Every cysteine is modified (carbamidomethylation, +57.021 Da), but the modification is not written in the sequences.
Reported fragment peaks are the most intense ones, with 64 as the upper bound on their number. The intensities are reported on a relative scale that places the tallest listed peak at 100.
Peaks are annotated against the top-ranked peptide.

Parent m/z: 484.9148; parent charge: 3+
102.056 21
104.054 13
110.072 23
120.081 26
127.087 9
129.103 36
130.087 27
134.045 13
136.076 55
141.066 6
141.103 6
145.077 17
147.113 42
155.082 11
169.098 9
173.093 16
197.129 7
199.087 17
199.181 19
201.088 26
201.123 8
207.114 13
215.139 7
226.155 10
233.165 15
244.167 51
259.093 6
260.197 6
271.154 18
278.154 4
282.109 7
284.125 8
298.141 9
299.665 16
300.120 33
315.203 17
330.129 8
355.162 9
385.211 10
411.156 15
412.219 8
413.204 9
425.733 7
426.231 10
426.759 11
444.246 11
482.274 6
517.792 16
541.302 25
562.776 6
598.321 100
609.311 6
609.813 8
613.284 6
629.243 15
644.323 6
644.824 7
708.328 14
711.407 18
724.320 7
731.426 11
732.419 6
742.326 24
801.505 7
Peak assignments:
- y1, 147.11
- y2, 244.17
- y3, 315.20
- y4, 444.25
- y5, 541.30
- y5(2+), 271.15
- y6, 598.32
- y6(2+), 299.67
- y7, 711.41
- b2, 201.09
- b3, 330.13
- b6, 629.24
- b7, 742.33
- y1-H2O, 129.10
- y1-NH3, 130.09
- y2-H2O, 226.16
- y4-H2O, 426.23
- b7-H2O, 724.32
- a2, 173.09
- int. GP-CO, 127.09
- int. AP-CO, 141.10
- int. GP, 155.08
- int. AP, 169.10
- int. EE, 259.09
- int. PSD-H2O, 282.11
- int. GPE, 284.13
- int. PEA, 298.14
- int. PSD, 300.12
- int. GPEA, 355.16
- int. PSDL, 413.20
- imm E, 102.06
Best match: AEEPSDLIGPEAPK
Assignment confidence: very strong, 99%
Modifications: none | Molecular formula: C63H101N15O24 | Monoisotopic mass: 1451.7144 Da | Error: +5.6 ppm | Explained intensity: 61% | Bonds covered: 10 of 13 | Protein match: NF-kappa-B-activating protein (NKAP, Q8N5F7) | Location: 284-297 | Order not fixed by the main ion series: A1-E2, P4-D6

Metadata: Sample source (organism): Homo sapiens. Experimental condition: material: colorectal tissue, microdissected cells (FFPE); clinical group: adenoma. The proteins underwent trypsin digestion. Precursors were fragmented using HCD.